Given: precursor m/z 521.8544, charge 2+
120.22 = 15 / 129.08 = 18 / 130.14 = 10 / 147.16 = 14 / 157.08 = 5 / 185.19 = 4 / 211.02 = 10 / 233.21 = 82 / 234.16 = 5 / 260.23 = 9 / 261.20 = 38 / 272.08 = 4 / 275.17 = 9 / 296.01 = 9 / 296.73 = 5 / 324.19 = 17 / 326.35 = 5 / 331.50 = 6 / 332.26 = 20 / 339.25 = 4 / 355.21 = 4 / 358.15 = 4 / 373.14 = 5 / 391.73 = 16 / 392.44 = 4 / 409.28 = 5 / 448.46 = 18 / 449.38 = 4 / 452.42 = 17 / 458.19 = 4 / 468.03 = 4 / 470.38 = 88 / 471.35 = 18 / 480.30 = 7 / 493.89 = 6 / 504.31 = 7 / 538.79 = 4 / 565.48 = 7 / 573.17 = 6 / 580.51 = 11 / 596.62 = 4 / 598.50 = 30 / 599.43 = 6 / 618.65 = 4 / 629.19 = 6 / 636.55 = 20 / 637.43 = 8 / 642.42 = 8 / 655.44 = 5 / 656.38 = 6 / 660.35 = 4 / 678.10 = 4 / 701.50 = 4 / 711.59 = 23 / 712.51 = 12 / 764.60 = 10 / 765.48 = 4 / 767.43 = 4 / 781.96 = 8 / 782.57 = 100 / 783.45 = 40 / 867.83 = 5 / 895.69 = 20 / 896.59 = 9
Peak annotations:
ion	m/z
y1-H2O	129.08
y1	147.16
a2	233.21
y2	260.23
b2	261.20
b3	332.26
y7++	391.73
y8++	448.46
y4	470.38
y4 iso1	471.35
y5	598.50
y5 iso1	599.43
y6	711.59
y6 iso1	712.51
y7-H2O	764.60
y7	782.57
y7 iso1	783.45
y8	895.69
Hits:
- FLALKPLLK | 99%
Modified residues: none | Molecular formula: C53H91N11O10 | Theoretical neutral mass: 1041.6950 Da | Error: -0.8 ppm | Explained intensity: 64% | Bond coverage: 7 of 8 | Neutral mass: 1041.694 Da | Order not shown by the fragments: P6-L7

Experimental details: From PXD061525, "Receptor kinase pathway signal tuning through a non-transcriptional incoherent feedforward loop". Organism(s): Arabidopsis thaliana. The study asks how CLE45 peptide signalling through the receptor kinase BAM3 regulates its downstream effector MAKR5 in Arabidopsis vascular development. MAKR5-GFP was immunoprecipitated from wild-type or bam3-2 backgrounds after mock or CLE45 treatment in three experiments (roots, seedlings, VISUAL-assay cotyledons). Interactors and MAKR5 phosphorylation were analysed by LC-MS/MS. The sample: treatment: CLE45 peptide; material: roots; dose: 20 nM; time: 3 h treatment; extract: anti-GFP immunoprecipitate, gel lane 15-250 kDa. Protein digestion was performed with trypsin. Which instrument? Orbitrap Fusion. Fragment m/z values are accurate only to about 0.5.